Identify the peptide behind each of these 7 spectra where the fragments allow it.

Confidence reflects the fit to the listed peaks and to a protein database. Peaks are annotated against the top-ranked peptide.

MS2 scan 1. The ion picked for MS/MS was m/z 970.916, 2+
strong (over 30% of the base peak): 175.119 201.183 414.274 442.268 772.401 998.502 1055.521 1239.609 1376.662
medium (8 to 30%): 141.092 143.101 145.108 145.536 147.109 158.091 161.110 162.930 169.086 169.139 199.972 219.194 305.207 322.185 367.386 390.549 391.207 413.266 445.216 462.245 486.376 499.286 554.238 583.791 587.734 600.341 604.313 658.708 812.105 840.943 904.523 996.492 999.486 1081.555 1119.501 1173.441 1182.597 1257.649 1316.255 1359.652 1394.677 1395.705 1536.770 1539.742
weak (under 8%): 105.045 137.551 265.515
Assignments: 158.091: y1-NH3 | 175.119: y1 | 322.185: y2 | 391.207: y3-H3PO4 | 414.274: a1 | 442.268: b1 | 462.245: y4-H3PO4 | 499.286: b2 | 600.341: b3 | 604.313: y6-H3PO4
Candidates:
  [+304.2054]-HGTM[+15.9949]PEVS[+79.9663]AAAS[+79.9663]FR (0.90)
  [+304.2054]-HGT[+79.9663]M[+15.9949]PEVSAAAS[+79.9663]FR (0.05)
Modifications: an iTRAQ 8-plex tag on the N-terminus, oxidation on M4, phosphorylation on S8 and phosphorylation on S12; Source protein: Nitrate/nitrite transporter (PTTT1_LOCUS48196, A0A8J9X9F9); Order not shown by the fragments: M4-S12

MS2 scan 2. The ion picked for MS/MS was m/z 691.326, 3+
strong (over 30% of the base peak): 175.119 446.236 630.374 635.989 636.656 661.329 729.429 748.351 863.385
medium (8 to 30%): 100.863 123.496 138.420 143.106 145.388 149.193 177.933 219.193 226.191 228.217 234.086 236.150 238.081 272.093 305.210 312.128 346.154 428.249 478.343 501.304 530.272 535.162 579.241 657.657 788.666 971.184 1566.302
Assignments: 175.119: y1 | 305.210: tag ion | 446.236: y4 | 630.374: b3 | 661.329: y6 | 748.351: y7 | 863.385: y8
Candidates:
  [+304.2054]-PLDVAS[+79.9663]GNADSSQSSPR (0.90)
Modifications: an iTRAQ 8-plex tag on the N-terminus and phosphorylation on S6; Source protein: PRA1 family protein (PHATRDRAFT_47212, B7G2V5); Order not shown by the fragments: P1-D3, V4-A9, S12-Q13, S14-P16

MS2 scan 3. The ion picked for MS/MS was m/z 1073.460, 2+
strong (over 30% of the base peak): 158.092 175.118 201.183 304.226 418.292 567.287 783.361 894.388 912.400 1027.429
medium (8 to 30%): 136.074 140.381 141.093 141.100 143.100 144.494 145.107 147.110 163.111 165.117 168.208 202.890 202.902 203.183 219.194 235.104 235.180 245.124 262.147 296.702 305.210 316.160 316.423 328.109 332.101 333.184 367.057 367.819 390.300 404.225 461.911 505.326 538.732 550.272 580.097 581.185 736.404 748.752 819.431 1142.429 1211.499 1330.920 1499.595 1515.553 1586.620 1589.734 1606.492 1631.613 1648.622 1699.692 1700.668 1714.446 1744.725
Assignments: 136.074: Y immonium | 158.092: y1-NH3 | 175.118: y1 | 245.124: y2-NH3 | 262.147: y2 | 305.210: tag ion | 316.160: y3-NH3 | 333.184: y3 | 390.300: a1 | 404.225: y4 | 418.292: b1 | 505.326: b2 | 567.287: y5 | 736.404: b5 | 783.361: y7 | 894.388: y8-H2O | 912.400: y8 | 1027.429: y9
Candidates:
  [+304.2054]-LSSGSTS[+79.9663]DDESEYAASR (0.40)
  [+304.2054]-LSSGST[+79.9663]SDDESEYAASR (0.35)
  [+304.2054]-LSS[+79.9663]GSTSDDESEYAASR (0.10)
  [+304.2054]-LSSGS[+79.9663]TSDDESEYAASR (0.10)
Source protein: Uncharacterized protein (UNC18, B7FYE7)

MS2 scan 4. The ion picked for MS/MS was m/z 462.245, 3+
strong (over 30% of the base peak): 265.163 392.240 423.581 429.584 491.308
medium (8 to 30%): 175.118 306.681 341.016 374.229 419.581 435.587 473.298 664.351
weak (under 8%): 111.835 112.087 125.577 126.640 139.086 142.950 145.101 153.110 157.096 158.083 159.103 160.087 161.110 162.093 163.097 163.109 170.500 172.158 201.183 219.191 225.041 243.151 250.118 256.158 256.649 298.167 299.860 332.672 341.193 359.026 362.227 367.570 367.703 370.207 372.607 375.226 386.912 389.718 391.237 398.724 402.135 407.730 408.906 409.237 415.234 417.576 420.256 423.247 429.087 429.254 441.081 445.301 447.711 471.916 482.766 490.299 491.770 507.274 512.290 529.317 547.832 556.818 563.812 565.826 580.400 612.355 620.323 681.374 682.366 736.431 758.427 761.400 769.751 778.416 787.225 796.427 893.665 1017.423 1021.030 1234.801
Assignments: 112.087: R-NH3 immonium | 175.118: y1 | 256.158: y4-H2O++ | 256.649: y4-NH3++ | 265.163: y4++ | 306.681: y5-H3PO4++ | 392.240: b1 | 398.724: y7-H3PO4++ | 415.234: y3-NH3 | 429.584: precursor-H3PO4+++ | 447.711: y7++ | 473.298: b2-H2O | 491.308: b2 | 512.290: y4-NH3 | 529.317: y4 | 556.818: b8-H3PO4++ | 612.355: y5-H3PO4 | 758.427: b5-H3PO4
Candidates:
  [+304.2054]-SVPST[+79.9663]PTRR (0.40)
  other (0.60)

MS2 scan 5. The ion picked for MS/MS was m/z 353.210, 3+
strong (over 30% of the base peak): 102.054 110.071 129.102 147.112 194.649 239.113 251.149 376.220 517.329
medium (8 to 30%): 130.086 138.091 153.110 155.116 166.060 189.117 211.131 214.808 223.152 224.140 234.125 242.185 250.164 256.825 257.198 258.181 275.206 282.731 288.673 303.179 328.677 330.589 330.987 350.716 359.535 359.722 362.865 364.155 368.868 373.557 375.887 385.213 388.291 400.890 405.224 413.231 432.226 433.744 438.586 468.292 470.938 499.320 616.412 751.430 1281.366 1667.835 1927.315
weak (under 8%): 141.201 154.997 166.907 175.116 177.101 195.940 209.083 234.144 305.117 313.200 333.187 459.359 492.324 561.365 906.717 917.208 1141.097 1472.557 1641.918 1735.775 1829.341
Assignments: no assignments
Candidates: unidentified

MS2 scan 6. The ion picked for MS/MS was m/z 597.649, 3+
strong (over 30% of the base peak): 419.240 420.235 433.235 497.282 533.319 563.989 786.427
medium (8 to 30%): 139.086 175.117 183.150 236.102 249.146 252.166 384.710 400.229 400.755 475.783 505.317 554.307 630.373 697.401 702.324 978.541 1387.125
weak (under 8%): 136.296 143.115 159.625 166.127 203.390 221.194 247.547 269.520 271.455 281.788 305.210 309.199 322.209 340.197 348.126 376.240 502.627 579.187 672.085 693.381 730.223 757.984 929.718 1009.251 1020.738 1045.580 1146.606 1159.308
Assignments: 175.117: y1 | 249.146: y5++ | 305.210: tag ion | 340.197: y7-H2O++ | 400.229: y4 | 420.235: b1 | 497.282: y5 | 533.319: b2 | 630.373: b3 | 697.401: y7 | 786.427: b5-H3PO4
Candidates:
  [+304.2054]-DIPSS[+79.9663]PLVTPPGAR (0.70)
  [+304.2054]-DIPS[+79.9663]SPLVTPPGAR (0.25)
Source protein: HSF-type DNA-binding domain-containing protein (PHATRDRAFT_48361, B7G6V6)

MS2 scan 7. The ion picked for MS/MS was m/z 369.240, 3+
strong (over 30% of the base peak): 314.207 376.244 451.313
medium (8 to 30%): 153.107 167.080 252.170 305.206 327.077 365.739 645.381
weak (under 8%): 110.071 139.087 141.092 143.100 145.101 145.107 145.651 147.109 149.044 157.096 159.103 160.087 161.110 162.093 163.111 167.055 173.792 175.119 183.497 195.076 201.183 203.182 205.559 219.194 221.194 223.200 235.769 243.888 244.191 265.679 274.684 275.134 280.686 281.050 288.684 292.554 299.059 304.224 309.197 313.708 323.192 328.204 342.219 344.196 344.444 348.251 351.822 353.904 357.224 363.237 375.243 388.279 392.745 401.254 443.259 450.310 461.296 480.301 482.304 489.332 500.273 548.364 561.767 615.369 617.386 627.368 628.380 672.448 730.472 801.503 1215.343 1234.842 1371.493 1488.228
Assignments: no assignments
Candidates: not identified

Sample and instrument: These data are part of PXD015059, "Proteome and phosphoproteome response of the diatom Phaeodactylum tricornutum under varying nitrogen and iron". The sample under study is from Phaeodactylum tricornutum. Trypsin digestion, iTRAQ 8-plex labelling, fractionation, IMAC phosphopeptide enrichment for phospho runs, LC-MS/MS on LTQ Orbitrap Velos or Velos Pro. enzyme=trypsin. Note that the instrument was LTQ Orbitrap Velos.